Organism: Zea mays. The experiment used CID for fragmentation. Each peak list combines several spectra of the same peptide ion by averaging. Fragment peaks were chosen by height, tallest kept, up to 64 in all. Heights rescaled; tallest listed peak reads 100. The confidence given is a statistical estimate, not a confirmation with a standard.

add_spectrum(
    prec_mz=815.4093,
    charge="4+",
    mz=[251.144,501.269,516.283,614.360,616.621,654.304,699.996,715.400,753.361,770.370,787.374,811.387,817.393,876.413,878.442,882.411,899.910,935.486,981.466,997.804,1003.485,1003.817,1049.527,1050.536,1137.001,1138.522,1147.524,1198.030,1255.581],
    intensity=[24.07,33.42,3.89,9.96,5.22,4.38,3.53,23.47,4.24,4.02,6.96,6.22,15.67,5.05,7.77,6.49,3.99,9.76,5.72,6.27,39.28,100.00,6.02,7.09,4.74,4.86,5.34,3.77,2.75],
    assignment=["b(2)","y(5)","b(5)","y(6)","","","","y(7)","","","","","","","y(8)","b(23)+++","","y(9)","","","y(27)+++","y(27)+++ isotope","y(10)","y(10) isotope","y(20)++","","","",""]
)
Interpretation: IHPPAPFLLPHFSTHDC(cam)EINGYTIPAGTR
Probability: 0.90
Modified residues: carbamidomethylation on C17
Chemical formula: C149H220N40O41S
Monoisotopic mass: 3257.6080 Da
Matched intensity: 76%
Bond coverage: 9 of 28
Protein match: 3-hydroxyindolin-2-one monooxygenase (CYP71C1, Q43250)
Organism: Zea mays
Stretches of unproven order: I1-H2, P3-A5, P6-L9, P10-I19, P25-R29